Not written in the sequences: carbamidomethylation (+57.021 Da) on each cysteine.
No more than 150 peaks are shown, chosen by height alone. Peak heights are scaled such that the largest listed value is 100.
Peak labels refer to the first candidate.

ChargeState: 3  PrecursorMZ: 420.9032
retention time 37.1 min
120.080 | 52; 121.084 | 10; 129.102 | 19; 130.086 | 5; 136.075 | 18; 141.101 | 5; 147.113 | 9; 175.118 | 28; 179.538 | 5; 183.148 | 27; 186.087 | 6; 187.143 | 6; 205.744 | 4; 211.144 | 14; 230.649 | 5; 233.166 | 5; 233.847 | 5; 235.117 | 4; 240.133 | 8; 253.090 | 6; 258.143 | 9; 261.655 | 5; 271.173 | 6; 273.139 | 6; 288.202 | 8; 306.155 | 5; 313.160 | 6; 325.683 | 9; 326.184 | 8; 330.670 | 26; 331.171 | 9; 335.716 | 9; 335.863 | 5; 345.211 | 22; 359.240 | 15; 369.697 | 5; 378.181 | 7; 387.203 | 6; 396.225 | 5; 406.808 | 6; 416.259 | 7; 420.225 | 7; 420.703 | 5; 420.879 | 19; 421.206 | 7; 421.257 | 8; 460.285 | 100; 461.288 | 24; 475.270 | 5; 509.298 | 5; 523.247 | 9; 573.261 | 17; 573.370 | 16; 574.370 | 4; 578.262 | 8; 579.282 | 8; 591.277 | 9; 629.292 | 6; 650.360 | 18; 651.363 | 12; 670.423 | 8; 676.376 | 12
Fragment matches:
175.118: y1
288.202: y2
359.240: y3
460.285: y4
230.649: y4²⁺
573.370: y5
670.423: y6
335.716: y6²⁺
258.143: b2
591.277: b5
271.173: y2-NH3
240.133: b2-H2O
573.261: b5-H2O
183.148: int PI-CO
211.144: int PI
120.080: imm. F
121.084: imm. F iso1
461.288: y4 iso1
574.370: y5 iso1
Hits:
* EKEGFPITALR (prob. 0.50)
* EKEGFPITAIR (prob. 0.50)
These differ only by I and L, which have the same mass.
Neutral mass: 1259.688 Da

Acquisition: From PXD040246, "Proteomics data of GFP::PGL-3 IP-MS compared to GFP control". The sample was sourced from Caenorhabditis elegans. The sample: material: embryos; treatment: heat stress (26 °C); extract: GFP-Trap immunoprecipitation. Proteins were digested with trypsin. The peptide ions were fragmented by HCD; the mass spectrometer was Orbitrap Exploris 480.